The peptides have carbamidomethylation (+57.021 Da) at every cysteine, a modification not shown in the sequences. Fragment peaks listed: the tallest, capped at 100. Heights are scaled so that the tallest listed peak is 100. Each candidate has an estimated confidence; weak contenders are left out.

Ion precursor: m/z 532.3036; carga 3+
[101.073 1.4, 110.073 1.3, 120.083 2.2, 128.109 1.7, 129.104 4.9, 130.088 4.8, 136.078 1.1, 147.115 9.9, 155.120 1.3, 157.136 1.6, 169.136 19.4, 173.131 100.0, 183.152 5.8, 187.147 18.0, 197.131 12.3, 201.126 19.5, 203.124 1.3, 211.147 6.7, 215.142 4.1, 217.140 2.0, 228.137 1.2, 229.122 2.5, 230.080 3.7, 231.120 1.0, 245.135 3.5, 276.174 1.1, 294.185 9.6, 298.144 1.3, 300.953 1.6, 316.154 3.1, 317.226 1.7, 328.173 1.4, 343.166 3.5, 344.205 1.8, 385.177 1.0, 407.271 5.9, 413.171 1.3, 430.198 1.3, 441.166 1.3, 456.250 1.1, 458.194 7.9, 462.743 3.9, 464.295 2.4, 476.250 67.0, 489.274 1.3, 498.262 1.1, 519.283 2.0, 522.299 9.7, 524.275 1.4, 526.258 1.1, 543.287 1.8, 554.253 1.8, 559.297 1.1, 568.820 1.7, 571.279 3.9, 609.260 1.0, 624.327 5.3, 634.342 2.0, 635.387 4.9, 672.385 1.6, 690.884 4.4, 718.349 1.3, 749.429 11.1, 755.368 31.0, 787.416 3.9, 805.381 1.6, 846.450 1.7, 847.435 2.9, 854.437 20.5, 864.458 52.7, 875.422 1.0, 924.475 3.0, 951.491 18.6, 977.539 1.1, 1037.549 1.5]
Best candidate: TIIMVLHDLNQAAR (probable)
PTMs: none
Precursor mass error: +14.3 ppm
Explained intensity: 11%
Cleavages seen: 8 of 13
Protein: ABC transporter ATP-binding protein (fhuC, A0A1D2LKN1)
Location: 191-204
Species: Brochothrix thermosphacta
Residues the ladder does not order: T1-I2, N10-R14
Annotation: 101.073 (immonium Q), 110.073 (immonium H), 187.147 (a2), 197.131 (b2-H2O), 215.142 (b2), 462.743 (y8++), 519.283 (y9++), 559.297 (y5), 568.820 (y10++), 634.342 (y11++), 672.385 (y6), 690.884 (y12++), 787.416 (y7), 924.475 (y8)

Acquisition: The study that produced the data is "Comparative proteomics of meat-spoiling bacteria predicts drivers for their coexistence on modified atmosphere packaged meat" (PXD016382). Conditions of this sample: material: bacterial cells; medium: meat simulation medium; time: exponential growth phase. Enzymatic digestion was performed using trypsin. The peptide ions were fragmented by HCD; the mass spectrometer was Q Exactive HF-X.